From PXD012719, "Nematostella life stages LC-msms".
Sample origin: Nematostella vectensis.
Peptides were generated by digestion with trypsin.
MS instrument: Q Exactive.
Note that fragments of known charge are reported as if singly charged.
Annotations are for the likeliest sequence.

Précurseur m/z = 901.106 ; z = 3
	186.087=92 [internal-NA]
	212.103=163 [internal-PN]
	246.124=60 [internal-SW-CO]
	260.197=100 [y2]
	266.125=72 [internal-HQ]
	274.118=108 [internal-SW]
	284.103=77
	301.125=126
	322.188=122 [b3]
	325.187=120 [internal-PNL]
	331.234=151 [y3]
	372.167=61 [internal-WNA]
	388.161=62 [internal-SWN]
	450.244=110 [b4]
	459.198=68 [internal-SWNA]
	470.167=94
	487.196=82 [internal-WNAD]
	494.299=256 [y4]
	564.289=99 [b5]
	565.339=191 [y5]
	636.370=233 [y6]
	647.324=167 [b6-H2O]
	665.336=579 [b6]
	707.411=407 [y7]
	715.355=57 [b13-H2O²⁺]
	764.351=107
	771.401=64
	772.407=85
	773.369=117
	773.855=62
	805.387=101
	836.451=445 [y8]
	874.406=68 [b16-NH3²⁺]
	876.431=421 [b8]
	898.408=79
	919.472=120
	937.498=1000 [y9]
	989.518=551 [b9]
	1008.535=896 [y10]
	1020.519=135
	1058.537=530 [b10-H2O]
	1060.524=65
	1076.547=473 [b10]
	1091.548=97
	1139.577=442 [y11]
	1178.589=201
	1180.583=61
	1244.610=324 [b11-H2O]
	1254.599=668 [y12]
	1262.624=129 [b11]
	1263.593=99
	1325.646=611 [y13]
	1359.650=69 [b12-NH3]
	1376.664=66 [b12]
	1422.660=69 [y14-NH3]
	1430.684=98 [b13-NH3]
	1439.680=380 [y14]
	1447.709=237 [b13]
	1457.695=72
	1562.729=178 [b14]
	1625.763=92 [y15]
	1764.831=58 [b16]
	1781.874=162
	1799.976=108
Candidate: ALHQNTPNLSWNADMATEAAAYALK
Chance of being right: 99%
Theoretical neutral mass: 2700.2966 Da
Bonds covered: 20 of 24
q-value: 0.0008
Source protein: ShKT domain-containing protein (NEMVEDRAFT_v1g221063, A7T1T5)
Protein positions: 97-121
Protein's organism: Nematostella vectensis
Residues whose order the peaks leave open: A1-H3, P7-N8, L24-K25